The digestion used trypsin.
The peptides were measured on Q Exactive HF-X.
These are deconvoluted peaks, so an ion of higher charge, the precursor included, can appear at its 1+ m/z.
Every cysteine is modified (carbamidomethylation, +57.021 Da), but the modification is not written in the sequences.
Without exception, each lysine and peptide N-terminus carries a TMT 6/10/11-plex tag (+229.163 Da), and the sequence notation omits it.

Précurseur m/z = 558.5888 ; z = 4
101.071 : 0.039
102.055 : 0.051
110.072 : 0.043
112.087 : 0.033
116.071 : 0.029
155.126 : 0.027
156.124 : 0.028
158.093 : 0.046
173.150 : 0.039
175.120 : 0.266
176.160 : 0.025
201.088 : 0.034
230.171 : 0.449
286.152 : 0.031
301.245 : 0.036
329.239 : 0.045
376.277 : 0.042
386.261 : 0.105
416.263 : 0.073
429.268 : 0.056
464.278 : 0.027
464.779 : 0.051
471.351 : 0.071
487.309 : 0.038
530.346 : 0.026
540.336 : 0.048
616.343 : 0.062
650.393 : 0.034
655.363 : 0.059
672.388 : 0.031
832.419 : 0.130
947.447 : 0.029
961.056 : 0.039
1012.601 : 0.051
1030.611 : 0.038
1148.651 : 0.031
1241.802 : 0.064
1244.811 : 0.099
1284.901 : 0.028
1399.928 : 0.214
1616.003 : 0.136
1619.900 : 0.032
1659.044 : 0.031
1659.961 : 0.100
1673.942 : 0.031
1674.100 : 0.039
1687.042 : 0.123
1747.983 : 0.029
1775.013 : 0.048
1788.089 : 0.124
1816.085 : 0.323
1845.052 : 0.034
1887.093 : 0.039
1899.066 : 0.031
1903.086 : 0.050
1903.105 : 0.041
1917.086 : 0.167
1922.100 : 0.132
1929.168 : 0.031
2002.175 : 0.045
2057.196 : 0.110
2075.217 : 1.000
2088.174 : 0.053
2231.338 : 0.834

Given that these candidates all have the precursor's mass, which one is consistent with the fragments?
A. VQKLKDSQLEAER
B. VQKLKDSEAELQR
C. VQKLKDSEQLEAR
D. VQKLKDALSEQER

Candidate B: VQKLKDSEAELQR.

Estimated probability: 0.99
Matched peaks: 101.071 is immonium Q, 102.055 is immonium E, 112.087 is immonium R-17, 158.093 is y1-17, 175.120 is y1, 230.171 is cleaved tag, 286.152 is y2-17, 301.245 is a1, 329.239 is b1, 416.263 is y3, 616.343 is y5, 832.419 is y7, 947.447 is y8, 1284.901 is b5, 1399.928 is b6, 1616.003 is b8, 1659.044 is a9, 1687.042 is b9, 1788.089 is a10, 1816.085 is b10, 1903.105 is y12, 1929.168 is b11, 2231.338 is precursor